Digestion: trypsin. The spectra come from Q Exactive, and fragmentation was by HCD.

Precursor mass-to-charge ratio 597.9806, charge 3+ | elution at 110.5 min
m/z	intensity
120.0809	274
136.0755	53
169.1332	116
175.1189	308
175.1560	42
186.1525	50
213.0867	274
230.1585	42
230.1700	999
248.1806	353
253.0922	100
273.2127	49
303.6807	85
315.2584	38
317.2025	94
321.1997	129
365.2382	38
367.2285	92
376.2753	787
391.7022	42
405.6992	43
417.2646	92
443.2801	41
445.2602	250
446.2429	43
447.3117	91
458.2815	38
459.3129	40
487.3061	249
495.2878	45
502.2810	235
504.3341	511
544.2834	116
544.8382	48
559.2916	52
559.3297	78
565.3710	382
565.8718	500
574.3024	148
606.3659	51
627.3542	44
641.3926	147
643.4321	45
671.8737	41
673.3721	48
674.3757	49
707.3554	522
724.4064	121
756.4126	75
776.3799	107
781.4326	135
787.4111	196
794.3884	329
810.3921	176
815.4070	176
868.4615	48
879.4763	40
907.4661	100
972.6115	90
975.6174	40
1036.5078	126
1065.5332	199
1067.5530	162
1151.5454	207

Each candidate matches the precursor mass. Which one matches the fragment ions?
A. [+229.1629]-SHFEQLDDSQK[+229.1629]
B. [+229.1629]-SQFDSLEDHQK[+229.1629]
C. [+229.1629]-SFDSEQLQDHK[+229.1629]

Chosen: B ([+229.1629]-SQFDSLEDHQK[+229.1629]).

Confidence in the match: very strong
Explained peaks: 376.2753 -> y1, 504.3341 -> y2, 641.3926 -> y3, 321.1997 -> y3(2+), 756.4126 -> y4, 317.2025 -> b1, 445.2602 -> b2, 707.3554 -> b4, 794.3884 -> b5, 907.4661 -> b6, 1036.5078 -> b7, 1151.5454 -> b8, 487.3061 -> y2-17, 776.3799 -> b5-18, 417.2646 -> a2, 879.4763 -> a6, 253.0922 -> int(DH), 120.0809 -> imm. F, 230.1700 -> cleaved tag